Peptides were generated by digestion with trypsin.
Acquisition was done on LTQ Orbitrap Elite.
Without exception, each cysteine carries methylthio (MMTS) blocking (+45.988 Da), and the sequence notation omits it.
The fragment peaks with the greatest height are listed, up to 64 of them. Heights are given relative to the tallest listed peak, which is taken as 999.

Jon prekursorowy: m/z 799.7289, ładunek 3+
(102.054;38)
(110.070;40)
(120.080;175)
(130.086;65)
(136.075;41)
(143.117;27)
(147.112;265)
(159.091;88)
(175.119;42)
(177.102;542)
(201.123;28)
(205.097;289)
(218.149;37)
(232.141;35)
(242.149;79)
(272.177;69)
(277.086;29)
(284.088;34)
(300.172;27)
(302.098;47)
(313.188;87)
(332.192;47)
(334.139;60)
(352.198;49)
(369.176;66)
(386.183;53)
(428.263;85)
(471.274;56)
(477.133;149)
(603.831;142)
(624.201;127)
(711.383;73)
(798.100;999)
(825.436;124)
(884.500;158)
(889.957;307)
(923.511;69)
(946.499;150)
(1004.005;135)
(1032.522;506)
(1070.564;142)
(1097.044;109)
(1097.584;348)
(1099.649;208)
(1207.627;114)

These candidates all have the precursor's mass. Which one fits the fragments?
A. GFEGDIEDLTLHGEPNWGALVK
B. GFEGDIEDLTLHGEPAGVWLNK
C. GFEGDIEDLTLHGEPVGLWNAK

Select C (GFEGDIEDLTLHGEPVGLWNAK).

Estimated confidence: confident
Peak identities:
a2	177.102
y19++	1032.522
y16++	889.957
b2	205.097
y1	147.112
immonium F	120.080
y8	884.500
y17++	946.499
y10	1070.564
y18++	1004.005
y15++	825.436
y11	1207.627
y20++	1097.044
immonium W	159.091
y13++	711.383
LW-CO internal	272.177
y1-NH3	130.086
b3	334.139
TLH internal	352.198
EGD internal	302.098
y3	332.192
immonium H	110.070
immonium E	102.054
y2	218.149
EGD-H2O internal	284.088
y2-NH3	201.123
LW internal	300.172